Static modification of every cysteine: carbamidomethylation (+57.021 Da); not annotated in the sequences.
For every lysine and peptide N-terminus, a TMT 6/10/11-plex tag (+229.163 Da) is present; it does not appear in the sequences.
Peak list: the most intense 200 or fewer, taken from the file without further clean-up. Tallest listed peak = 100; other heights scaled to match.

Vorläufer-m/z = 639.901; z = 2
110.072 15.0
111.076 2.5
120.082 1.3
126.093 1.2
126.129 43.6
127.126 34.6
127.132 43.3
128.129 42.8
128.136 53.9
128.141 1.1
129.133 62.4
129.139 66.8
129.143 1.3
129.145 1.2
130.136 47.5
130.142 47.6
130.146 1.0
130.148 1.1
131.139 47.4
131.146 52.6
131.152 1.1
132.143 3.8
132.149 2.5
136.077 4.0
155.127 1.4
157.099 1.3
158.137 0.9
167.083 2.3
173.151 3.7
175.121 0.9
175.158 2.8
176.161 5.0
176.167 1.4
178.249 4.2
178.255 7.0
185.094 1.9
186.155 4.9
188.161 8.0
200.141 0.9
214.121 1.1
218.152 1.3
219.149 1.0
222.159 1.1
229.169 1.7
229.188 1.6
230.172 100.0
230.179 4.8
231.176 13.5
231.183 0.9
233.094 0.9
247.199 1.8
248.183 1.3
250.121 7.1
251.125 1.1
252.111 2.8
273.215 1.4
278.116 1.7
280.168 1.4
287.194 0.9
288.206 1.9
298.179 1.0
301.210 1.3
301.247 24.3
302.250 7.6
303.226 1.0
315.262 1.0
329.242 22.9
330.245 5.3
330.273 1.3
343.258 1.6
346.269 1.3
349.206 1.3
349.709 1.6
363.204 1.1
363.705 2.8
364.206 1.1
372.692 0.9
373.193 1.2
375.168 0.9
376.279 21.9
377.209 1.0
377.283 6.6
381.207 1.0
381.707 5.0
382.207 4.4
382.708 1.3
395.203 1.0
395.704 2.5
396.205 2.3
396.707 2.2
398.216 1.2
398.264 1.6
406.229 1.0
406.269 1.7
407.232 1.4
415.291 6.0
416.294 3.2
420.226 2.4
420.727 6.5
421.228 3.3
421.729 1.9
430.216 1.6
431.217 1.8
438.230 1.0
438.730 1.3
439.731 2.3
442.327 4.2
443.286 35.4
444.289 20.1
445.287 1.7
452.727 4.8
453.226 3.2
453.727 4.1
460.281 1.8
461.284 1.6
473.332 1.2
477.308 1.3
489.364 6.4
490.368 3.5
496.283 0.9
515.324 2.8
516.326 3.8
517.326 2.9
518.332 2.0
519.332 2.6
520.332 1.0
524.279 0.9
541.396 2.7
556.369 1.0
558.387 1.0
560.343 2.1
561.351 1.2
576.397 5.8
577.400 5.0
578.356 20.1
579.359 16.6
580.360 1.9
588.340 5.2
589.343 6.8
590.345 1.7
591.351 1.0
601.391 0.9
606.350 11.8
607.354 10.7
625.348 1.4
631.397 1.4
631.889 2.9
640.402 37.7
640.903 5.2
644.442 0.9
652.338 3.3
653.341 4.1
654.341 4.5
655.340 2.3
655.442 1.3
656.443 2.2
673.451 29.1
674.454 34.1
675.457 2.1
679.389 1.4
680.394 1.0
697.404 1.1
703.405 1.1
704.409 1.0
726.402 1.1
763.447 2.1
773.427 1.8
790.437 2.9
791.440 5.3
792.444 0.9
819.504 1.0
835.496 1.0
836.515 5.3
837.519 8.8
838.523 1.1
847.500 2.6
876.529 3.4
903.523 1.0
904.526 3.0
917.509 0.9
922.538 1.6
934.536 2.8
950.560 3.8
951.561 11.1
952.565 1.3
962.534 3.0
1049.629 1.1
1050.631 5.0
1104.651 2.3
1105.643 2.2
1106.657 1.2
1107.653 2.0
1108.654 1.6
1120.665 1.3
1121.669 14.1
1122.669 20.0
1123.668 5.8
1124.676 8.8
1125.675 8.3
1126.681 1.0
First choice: VNYPSLK - 0.99
Mods: only the fixed ones; Elemental formula: C54[13C]8H101N11[15N]2O15; Calculated monoisotopic mass: 1277.7749 Da; Backbone bonds with an ion: 6 of 6; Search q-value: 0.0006; Taxon: Desulfitobacterium hafniense; Peptide ends: one end was not made by the enzyme
Labelled peaks:
126.129 tag reporter
127.126 tag reporter
127.132 tag reporter
128.129 tag reporter
128.136 tag reporter
128.141 tag reporter
129.133 tag reporter
129.139 tag reporter
129.143 tag reporter
129.145 tag reporter
130.136 tag reporter
130.142 tag reporter
130.146 tag reporter
130.148 tag reporter
131.139 tag reporter
131.146 tag reporter
131.152 tag reporter
132.143 tag reporter 13C
132.149 tag reporter 13C
136.077 Imm-Y
230.172 tag ion
231.176 tag ion 13C
280.168 internal PSL-H2O
298.179 internal PSL
301.247 a1
302.250 a1 13C
329.242 b1
330.245 b1 13C
375.168 internal NYP
376.279 y1
377.283 y1 13C
415.291 a2
416.294 a2 13C
443.286 b2
444.289 b2 13C
489.364 y2
490.368 y2 13C
558.387 y3-H2O
576.397 y3
578.356 a3
588.340 b3-H2O
606.350 b3
655.442 y4-H2O
673.451 y4
703.405 b4
704.409 b4 13C
790.437 b5
836.515 y5
903.523 b6
950.560 y6

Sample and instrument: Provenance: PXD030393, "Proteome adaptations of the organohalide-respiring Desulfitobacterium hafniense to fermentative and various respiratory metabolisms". Taxon: Desulfitobacterium hafniense DCB-2. Recorded for this sample: strain: DCB-2; material: cells; extract: OFF-Gel peptide fraction; fraction: 12. The proteins underwent trypsin digestion. Data were collected with HCD fragmentation on Orbitrap Fusion Lumos.